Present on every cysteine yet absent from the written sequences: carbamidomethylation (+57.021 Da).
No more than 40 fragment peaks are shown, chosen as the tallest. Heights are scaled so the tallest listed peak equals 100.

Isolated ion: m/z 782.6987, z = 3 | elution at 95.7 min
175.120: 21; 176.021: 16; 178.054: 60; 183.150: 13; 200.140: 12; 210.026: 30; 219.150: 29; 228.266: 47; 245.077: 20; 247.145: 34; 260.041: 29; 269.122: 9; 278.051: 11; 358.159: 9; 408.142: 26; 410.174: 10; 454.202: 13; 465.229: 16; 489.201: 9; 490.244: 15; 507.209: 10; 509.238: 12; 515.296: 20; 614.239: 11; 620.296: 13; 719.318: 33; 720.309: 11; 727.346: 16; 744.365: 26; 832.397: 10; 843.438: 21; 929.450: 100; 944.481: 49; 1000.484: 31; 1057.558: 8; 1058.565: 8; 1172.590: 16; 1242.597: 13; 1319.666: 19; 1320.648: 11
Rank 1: EDYVLLCPNGGQAPINDWER
Match confidence: 99%
Modifications: only the fixed ones; Chemical formula: C102H152N28O34S; Calculated monoisotopic mass: 2345.0746 Da; Share of listed intensity explained: 38%; Backbone bonds with an ion: 12 of 19; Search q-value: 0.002; Precursor neutral mass: 2345.074 Da; Peptide ends: one end was not made by the enzyme
Peak identities:
mz,ion
175.120,y1
490.244,y3
719.318,y5
832.397,y6
929.450,y7
465.229,y7^2+
1000.484,y8
1242.597,y11
727.346,y13^2+
245.077,b2
408.142,b3
507.209,b4
620.296,b5
489.201,b4-H2O

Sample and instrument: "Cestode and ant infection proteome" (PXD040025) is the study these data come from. Organism of origin: Temnothorax nylanderi. The sample was digested using trypsin. Recorded with HCD fragmentation (instrument: Q Exactive HF).